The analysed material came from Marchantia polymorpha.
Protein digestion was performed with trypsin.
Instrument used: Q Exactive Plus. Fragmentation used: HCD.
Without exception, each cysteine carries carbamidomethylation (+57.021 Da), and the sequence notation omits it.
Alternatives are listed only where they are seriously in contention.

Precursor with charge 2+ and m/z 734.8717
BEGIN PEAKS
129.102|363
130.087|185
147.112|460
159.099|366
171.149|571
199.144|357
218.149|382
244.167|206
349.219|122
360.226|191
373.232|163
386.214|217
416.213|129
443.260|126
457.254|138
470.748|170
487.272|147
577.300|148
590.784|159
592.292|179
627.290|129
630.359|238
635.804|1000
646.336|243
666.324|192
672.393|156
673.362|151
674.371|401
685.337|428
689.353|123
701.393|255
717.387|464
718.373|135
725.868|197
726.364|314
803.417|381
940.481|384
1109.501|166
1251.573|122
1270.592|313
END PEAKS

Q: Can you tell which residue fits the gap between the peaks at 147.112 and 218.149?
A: Observed difference: 71.037. Matching residue: alanine (A). Residue mass: 71.037.

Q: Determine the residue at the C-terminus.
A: It is lysine (K).

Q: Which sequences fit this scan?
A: VVSNEHSQVEAAAK (0.99)

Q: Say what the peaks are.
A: 147.112 is y1 +K; 218.149 is y2 +A; 360.226 is y4 +AA; 803.417 is y8; 940.481 is y9 +H; 470.748 is y9^2; 592.292 is y11^2 +NE; 1270.592 is y12 +S; 635.804 is y12^2; 685.337 is y13^2 +V; 199.144 is b2 +VV; 666.324 is b6; 1109.501 is b10; 590.784 is b11^2 +A; 1251.573 is b12 +A; 129.102 is y1-H2O; 130.087 is y1-NH3; 627.290 is y12-NH3^2; 171.149 is a2; 725.868 is prec-H2O^2; 726.364 is prec-NH3^2

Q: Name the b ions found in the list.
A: b2, b6, b10, b11 and b12.

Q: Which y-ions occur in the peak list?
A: y1, y2, y4, y8, y9, y11, y12 and y13.

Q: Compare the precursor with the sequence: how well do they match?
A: Theory gives m/z 734.8732; the error is then -2.0 ppm.